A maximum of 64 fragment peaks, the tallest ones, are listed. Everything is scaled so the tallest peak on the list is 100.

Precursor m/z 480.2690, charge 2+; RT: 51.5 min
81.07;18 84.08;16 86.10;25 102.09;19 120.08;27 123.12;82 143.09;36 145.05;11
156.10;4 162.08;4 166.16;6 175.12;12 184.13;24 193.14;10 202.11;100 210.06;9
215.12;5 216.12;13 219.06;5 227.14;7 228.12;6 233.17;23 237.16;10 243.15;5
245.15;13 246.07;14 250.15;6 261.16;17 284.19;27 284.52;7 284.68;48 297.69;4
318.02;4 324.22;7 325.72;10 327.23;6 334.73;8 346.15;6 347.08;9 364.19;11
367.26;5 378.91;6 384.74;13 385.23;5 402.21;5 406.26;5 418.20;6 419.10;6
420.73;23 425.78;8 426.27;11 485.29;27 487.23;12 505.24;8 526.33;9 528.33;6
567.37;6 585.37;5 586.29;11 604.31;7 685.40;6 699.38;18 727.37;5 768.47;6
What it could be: none found

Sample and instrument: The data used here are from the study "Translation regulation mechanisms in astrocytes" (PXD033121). This sample is of Mus musculus origin. For digestion, trypsin was used. Spectra from Q Exactive HF, fragmentation method HCD.